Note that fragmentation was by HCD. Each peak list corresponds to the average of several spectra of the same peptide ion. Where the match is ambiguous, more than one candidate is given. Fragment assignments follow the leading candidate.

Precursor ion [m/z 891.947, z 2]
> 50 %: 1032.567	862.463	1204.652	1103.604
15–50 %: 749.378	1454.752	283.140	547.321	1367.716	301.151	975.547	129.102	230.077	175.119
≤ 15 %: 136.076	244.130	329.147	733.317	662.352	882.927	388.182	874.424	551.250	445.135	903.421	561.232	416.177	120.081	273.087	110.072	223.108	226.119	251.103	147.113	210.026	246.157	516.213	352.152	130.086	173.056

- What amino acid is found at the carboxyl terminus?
  Arginine, R.

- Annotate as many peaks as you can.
  175.119 → y1
246.157 → y2
547.321 → y5
662.352 → y6
749.378 → y7
862.463 → y8
975.547 → y9
1032.567 → y10
1103.604 → y11
1204.652 → y12
1367.716 → y13
1454.752 → y14
173.056 → b2
230.077 → b3
329.147 → b4
416.177 → b5
561.232 → b6-H2O
733.317 → b8-H2O
903.421 → b10-H2O
301.151 → a4
388.182 → a5
223.108 → internal-SY-CO
226.119 → internal-GVS-H2O
244.130 → internal-GVS
251.103 → internal-SY
352.152 → internal-SYT
136.076 → immonium Y

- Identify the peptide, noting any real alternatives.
  GDGVSYTAGIISDTSLAR [firm]

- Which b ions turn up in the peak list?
  b2, b3, b4 and b5.